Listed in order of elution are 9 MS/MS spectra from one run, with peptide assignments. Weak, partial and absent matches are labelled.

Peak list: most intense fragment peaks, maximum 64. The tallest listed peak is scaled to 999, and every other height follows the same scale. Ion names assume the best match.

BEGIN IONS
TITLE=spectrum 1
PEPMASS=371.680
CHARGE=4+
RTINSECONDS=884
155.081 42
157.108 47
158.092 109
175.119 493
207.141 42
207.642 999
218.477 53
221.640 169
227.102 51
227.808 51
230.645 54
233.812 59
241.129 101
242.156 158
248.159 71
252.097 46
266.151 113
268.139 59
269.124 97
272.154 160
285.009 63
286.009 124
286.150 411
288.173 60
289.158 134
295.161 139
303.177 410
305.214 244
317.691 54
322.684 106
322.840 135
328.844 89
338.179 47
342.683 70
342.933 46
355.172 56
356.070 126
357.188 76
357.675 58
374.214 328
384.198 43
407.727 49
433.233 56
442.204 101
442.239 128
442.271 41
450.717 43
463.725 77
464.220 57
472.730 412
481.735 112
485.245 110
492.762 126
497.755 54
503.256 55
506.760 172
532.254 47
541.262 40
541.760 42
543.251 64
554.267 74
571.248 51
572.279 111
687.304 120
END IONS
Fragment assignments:
175.119: y1
472.730: y8-H3PO4(2+)
286.150: y2-NH3
303.177: y2
374.214: y3
305.214: intact tag
506.760: b6-H3PO4(2+)
221.640: b1(2+)
272.154: b4(3+)
442.239: b5-H3PO4(2+)
687.304: y6-H3PO4
572.279: y5-H3PO4
485.245: y4-H2O
158.092: y1-NH3
357.188: y3-NH3
233.812: b3(3+)
503.256: y4
407.727: b4(2+)
157.108: y1-H2O
442.271: b1
Candidates, best first:
* (+304.21)-HTRDS(+79.97)EAQR, probability 0.95
Modified residues: a TMTpro tag on the N-terminus and phosphorylation on S5
Elemental formula: C50[13C]7H96N19[15N]2O23P
Theoretical neutral mass: 1482.6901 Da
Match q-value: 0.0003

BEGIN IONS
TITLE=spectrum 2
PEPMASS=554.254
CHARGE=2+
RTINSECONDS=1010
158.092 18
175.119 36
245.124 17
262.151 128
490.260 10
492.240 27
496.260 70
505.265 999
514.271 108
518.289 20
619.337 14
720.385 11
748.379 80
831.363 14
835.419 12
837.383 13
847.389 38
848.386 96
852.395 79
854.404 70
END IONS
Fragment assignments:
505.265: prec-H3PO4(2+)
262.151: y2
748.379: b5-H3PO4
175.119: y1
492.240: y4
518.289: b3-H3PO4
158.092: y1-NH3
245.124: y2-NH3
619.337: b4-H3PO4
835.419: b6-H3PO4
Candidates, best first:
* (+304.21)-S(+79.97)GSTESR, probability 0.55
* (+304.21)-SGS(+79.97)TESR, probability 0.45
Localization is not certain.

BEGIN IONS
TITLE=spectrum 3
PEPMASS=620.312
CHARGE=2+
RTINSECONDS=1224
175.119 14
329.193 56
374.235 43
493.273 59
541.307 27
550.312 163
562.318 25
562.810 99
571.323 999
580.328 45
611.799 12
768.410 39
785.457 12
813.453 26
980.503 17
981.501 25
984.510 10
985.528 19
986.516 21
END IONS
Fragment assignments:
571.323: prec-H3PO4(2+)
329.193: y3
768.410: y7
813.453: b5-H3PO4
175.119: y1
611.799: prec-NH3(2+)
Candidates, best first:
* (+304.21)-S(+79.97)PGREPGR, probability 0.90
Modified residues: a TMTpro tag on the N-terminus and phosphorylation on S1
Elemental formula: C42[13C]7H84N15[15N]2O18P
Theoretical neutral mass: 1238.6093 Da
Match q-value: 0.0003

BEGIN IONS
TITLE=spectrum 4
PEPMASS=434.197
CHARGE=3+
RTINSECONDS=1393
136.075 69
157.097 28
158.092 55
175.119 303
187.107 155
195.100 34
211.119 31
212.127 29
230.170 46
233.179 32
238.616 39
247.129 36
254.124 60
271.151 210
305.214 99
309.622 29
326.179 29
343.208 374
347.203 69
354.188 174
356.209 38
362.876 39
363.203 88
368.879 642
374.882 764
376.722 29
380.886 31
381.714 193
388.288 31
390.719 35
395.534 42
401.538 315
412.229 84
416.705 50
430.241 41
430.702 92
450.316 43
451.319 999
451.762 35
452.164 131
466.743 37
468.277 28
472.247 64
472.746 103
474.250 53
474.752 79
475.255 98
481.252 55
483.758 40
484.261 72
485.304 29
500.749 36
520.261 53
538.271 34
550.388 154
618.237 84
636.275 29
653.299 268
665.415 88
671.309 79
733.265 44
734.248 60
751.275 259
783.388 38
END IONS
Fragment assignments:
343.208: y3
401.538: prec-H3PO4(3+)
175.119: y1
305.214: intact tag
430.702: b4-H3PO4(2+)
412.229: y4-H3PO4
136.075: immonium Y
347.203: b3-H3PO4(2+)
158.092: y1-NH3
326.179: y3-NH3
468.277: b1
Candidates, best first:
* (+304.21)-YS(+79.97)RS(+79.97)PAR, probability 0.98
Modified residues: a TMTpro tag on the N-terminus, phosphorylation on S2 and phosphorylation on S4
Elemental formula: C43[13C]7H84N14[15N]2O20P2
Theoretical neutral mass: 1299.5699 Da
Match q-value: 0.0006

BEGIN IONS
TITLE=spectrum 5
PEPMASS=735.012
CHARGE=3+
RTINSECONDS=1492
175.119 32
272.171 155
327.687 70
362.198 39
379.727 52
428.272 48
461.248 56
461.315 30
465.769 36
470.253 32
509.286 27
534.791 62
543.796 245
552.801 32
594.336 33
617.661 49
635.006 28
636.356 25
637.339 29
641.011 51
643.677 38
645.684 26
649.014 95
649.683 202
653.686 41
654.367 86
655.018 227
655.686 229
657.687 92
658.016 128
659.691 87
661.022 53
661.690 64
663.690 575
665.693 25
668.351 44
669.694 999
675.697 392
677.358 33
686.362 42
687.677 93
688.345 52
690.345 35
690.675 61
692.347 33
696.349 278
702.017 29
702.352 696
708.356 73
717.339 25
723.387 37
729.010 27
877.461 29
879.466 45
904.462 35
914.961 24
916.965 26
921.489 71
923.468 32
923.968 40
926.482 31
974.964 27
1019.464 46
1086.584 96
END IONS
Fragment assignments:
702.352: prec-H3PO4(3+)
543.796: b8-H3PO4(2+)
272.171: y2
1086.584: b8-H3PO4
654.367: y5
921.489: y8-H3PO4
327.687: y5(2+)
461.248: y8-H3PO4(2+)
379.727: b4(2+)
428.272: y3
1019.464: y8
362.198: y6-H3PO4(2+)
723.387: y6-H3PO4
465.769: b6(2+)
175.119: y1
461.315: b1
637.339: y5-NH3
509.286: b7(2+)
729.010: prec-H2O(3+)
636.356: y5-H2O
Candidates, best first:
* (+304.21)-RPAEATSS(+79.97)PTS(+79.97)PERPR, probability 0.98
Modified residues: a TMTpro tag on the N-terminus, phosphorylation on S8 and phosphorylation on S11
Elemental formula: C79[13C]7H146N26[15N]2O35P2
Theoretical neutral mass: 2202.0156 Da

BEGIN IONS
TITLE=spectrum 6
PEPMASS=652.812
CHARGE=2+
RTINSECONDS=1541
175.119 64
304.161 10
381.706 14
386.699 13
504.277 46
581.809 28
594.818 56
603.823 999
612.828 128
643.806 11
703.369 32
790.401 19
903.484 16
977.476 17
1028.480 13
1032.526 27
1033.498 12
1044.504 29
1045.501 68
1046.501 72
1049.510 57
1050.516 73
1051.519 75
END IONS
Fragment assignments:
603.823: prec-H3PO4(2+)
175.119: y1
504.277: y4
703.369: b6-H3PO4
1032.526: b9-H3PO4
790.401: b7-H3PO4
903.484: b8-H3PO4
643.806: prec-H2O(2+)
304.161: y2
Candidates, best first:
* (+304.21)-GGGS(+79.97)GTSLER, probability 0.55
* (+304.21)-GGGSGT(+79.97)SLER, probability 0.35
Localization is not certain.

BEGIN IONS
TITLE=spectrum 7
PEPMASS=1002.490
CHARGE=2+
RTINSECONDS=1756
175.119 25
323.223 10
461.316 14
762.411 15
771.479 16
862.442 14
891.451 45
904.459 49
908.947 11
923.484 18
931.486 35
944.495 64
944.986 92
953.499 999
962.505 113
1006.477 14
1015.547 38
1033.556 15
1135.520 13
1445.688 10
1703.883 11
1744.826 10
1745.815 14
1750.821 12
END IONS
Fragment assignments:
953.499: prec-H3PO4(2+)
891.451: y8
1015.547: b6-H3PO4
175.119: y1
771.479: b4-H3PO4
762.411: y7
1006.477: y9
461.316: b1
1135.520: y10
1445.688: y13-H3PO4
Candidates, best first:
* (+304.21)-RQLS(+79.97)EDETTTQGVR, probability 0.90
Modified residues: a TMTpro tag on the N-terminus and phosphorylation on S4
Elemental formula: C72[13C]7H136N23[15N]2O33P
Theoretical neutral mass: 2002.9646 Da
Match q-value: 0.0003

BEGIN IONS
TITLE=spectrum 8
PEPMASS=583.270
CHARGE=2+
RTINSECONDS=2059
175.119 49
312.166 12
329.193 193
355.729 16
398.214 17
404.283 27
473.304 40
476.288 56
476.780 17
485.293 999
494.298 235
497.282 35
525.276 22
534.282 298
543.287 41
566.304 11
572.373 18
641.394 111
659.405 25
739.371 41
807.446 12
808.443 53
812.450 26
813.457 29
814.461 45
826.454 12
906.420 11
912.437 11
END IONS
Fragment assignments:
534.282: prec-H3PO4(2+)
329.193: y3
175.119: y1
543.287: a2
739.371: b4-H3PO4
473.304: b2-H3PO4
497.282: y5-H3PO4
404.283: b1
572.373: b3-H3PO4
398.214: y4-H3PO4
312.166: y3-NH3
Candidates, best first:
* (+304.21)-VS(+79.97)VS(+79.97)PGR, probability 0.99
Modified residues: a TMTpro tag on the N-terminus, phosphorylation on S2 and phosphorylation on S4
Elemental formula: C37[13C]7H79N11[15N]2O19P2
Theoretical neutral mass: 1164.5266 Da
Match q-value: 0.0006

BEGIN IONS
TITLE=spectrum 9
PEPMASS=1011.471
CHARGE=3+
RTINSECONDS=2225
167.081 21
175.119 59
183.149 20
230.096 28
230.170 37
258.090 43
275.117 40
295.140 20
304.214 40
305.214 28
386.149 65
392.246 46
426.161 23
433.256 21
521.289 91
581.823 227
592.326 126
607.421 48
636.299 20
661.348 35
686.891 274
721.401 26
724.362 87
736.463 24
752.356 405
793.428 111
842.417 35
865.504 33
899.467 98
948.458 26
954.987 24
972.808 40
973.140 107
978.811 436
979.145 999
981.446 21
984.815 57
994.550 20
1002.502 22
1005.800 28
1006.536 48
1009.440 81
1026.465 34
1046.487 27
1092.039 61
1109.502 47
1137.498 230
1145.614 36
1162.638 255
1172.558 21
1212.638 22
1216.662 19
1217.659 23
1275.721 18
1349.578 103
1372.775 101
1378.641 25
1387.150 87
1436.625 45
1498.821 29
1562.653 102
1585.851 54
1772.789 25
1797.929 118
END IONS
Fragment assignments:
979.145: prec-H3PO4(3+) M+1
978.811: prec-H3PO4(3+)
752.356: b4
686.891: y9(2+)
1162.638: y7
1137.498: b7
581.823: y7(2+)
592.326: b3
1797.929: y14-H3PO4
793.428: y12-H3PO4(2+)
1349.578: b9
1562.653: b12-H3PO4
1372.775: y9
899.467: y14-H3PO4(2+)
521.289: b2
724.362: a4
1009.440: b6
386.149: int. PC(+57.02)Q
1092.039: y17-H3PO4(2+)
175.119: y1
1585.851: y12-H3PO4
607.421: y2
1109.502: a7
392.246: b1
258.090: int. C(+57.02)P
304.214: y2(2+)
1145.614: y7-NH3
842.417: y12(2+)
865.504: y4
1498.821: y11-H3PO4
230.096: int. C(+57.02)P-CO
1005.800: prec-NH3(3+)
305.214: intact tag
721.401: y10-H3PO4(2+)
948.458: y14(2+)
1772.789: b14-H3PO4
736.463: y3
981.446: a6
433.256: y4(2+)
994.550: y5
1275.721: y8
Candidates, best first:
* (+304.21)-SEAC(+57.02)PC(+57.02)QPDSGS(+79.97)PLPAEEEK(+304.21)R, probability 0.99
Modified residues: a TMTpro tag on the N-terminus, carbamidomethylation on C4, carbamidomethylation on C6, phosphorylation on S12 and a TMTpro tag on K20
Elemental formula: C110[13C]14H201N30[15N]4O47PS2
Theoretical neutral mass: 3031.3913 Da
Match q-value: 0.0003

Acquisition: Sample origin: Homo sapiens. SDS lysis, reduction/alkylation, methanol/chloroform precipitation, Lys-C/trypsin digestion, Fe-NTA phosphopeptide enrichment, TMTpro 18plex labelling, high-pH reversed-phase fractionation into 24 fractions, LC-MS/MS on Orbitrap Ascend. Protease used: trypsin. Fragmentation was carried out by HCD, with Orbitrap Ascend as the instrument.